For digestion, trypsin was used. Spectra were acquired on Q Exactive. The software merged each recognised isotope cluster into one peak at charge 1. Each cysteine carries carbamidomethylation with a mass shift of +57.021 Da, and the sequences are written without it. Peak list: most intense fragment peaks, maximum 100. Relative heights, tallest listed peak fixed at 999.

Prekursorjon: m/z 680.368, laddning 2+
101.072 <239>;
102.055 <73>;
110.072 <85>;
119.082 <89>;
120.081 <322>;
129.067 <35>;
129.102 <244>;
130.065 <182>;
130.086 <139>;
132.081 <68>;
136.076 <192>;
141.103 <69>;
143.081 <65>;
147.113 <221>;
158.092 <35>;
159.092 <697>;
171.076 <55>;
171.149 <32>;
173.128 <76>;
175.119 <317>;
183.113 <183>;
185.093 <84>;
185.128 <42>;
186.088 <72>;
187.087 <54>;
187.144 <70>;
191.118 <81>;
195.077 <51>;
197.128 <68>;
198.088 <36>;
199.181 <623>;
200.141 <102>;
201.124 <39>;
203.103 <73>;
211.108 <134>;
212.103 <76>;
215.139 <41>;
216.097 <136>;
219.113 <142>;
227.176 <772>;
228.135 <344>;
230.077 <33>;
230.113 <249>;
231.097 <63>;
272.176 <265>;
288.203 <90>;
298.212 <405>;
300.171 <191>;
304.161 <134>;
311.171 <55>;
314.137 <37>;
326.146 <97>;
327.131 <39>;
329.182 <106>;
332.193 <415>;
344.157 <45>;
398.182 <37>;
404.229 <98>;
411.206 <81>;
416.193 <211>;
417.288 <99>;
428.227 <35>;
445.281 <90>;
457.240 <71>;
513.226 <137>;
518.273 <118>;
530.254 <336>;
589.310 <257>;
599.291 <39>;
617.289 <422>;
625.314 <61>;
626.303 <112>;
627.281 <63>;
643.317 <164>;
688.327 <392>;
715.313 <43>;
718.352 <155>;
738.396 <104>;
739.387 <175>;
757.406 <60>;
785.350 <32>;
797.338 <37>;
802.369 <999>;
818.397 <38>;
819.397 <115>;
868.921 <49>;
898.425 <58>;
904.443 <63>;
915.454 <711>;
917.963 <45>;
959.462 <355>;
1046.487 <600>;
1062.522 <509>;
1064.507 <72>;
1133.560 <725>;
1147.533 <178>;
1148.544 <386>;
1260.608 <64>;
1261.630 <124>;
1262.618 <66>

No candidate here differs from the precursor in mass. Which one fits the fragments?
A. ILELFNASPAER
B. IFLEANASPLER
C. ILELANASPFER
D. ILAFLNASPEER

D, which is ILAFLNASPEER. The b and y ions that match come to 4 for A, 2 for B, 4 for C and 12 for D.

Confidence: near certain, 99%
Annotated peaks: [(175.12, "y1+"), (304.16, "y2+"), (530.25, "y4+"), (617.29, "y5+"), (688.33, "y6+"), (802.37, "y7+"), (915.45, "y8+"), (1062.52, "y9+"), (1133.56, "y10+"), (227.18, "b2+"), (298.21, "b3+"), (445.28, "b4+"), (158.09, "y1-NH3+"), (513.23, "y4-NH3+"), (785.35, "y7-NH3+"), (898.43, "y8-NH3+"), (199.18, "a2+"), (417.29, "a4+"), (185.09, "int. SP"), (185.13, "int. LA"), (186.09, "int. NA"), (191.12, "int. AF-CO"), (200.14, "int. LN-CO"), (219.11, "int. AF"), (228.14, "int. LN"), (314.14, "int. SPE"), (102.06, "immonium E"), (120.08, "immonium F")]